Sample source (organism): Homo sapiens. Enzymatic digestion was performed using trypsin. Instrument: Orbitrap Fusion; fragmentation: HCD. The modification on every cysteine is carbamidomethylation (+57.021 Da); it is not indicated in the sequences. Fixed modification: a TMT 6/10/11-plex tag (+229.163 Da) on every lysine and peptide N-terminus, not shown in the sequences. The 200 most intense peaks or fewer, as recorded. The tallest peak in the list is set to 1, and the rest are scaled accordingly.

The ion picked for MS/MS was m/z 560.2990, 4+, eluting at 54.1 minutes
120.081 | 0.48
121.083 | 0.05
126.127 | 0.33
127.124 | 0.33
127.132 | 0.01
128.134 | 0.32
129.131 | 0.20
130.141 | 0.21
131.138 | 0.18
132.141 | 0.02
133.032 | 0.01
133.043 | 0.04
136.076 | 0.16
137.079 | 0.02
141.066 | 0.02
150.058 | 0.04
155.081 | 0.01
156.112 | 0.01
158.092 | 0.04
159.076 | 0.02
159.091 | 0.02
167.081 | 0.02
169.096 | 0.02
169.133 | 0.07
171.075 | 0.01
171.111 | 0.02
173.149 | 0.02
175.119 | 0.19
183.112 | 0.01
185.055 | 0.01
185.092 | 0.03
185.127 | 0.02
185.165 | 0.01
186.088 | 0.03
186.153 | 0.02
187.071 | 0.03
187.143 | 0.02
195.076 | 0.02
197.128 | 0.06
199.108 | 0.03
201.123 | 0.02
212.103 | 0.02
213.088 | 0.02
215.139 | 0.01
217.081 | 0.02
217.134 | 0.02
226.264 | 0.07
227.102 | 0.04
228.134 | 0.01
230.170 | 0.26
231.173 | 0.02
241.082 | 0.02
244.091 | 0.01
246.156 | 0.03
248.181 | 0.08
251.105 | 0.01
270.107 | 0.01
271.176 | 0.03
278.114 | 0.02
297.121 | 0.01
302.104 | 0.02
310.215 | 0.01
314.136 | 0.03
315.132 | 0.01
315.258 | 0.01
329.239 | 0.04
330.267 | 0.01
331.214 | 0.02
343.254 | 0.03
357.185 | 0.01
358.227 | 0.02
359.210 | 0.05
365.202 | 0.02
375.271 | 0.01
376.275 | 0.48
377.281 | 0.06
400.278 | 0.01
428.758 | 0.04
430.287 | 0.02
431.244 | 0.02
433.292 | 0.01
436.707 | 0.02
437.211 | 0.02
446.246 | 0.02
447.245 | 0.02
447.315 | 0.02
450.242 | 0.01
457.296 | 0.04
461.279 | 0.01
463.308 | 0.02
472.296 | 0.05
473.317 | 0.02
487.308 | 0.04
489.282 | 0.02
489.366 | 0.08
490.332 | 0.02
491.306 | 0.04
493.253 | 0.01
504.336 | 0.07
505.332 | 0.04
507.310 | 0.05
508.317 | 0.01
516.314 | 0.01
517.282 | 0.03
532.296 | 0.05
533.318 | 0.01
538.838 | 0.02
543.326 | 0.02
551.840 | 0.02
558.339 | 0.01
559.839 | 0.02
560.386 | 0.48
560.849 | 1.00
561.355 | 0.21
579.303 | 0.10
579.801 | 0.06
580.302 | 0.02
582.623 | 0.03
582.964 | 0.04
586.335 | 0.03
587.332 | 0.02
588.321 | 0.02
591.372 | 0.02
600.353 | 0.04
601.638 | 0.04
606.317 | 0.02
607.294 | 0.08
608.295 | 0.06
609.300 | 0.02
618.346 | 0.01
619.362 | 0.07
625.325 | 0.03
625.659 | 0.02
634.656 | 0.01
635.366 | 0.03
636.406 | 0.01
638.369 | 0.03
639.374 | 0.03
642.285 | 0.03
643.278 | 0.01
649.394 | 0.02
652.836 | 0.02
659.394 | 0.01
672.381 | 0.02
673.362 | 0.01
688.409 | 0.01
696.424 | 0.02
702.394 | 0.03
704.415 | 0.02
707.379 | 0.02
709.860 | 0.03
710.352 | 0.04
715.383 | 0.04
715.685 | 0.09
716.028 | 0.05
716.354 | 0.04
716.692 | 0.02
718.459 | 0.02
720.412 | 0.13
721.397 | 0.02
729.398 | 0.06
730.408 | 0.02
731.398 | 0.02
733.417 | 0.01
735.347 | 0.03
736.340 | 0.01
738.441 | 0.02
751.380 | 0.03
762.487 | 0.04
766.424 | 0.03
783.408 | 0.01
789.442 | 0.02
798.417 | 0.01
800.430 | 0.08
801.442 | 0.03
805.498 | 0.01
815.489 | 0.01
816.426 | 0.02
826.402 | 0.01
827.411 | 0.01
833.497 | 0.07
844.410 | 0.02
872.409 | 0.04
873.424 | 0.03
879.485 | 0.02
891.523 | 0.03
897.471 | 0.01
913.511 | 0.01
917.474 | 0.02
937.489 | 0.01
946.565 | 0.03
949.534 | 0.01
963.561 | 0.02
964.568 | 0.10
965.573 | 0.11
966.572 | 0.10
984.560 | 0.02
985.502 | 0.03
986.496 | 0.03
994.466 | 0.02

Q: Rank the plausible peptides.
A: VQEETTLVDDPFQMK
Conf.: 98%

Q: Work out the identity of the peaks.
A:
- immonium F, 120.08
- immonium F iso1, 121.08
- reporter, 126.13
- reporter, 127.12
- reporter, 127.13
- reporter, 128.13
- reporter, 129.13
- reporter, 130.14
- reporter, 131.14
- reporter iso1, 132.14
- whole tag, 230.17
- whole tag iso1, 231.17
- b1, 329.24
- y1, 376.28
- y1 iso1, 377.28
- b2, 457.30
- y2, 507.31
- y2 iso1, 508.32
- a3, 558.34
- b3, 586.34
- y3-NH3, 618.35
- y3, 635.37
- y9-NH3++, 652.84
- b4, 715.38
- b5-H2O, 798.42
- b5, 816.43
- y5, 879.49
- b6, 917.47

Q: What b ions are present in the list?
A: b1, b2, b3, b4, b5 and b6.

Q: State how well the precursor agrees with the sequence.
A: The m/z calculates to 560.2987, so the error is +0.6 ppm.

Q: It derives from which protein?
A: Splicing factor C9orf78 (C9orf78, Q9NZ63), residues 58 to 72.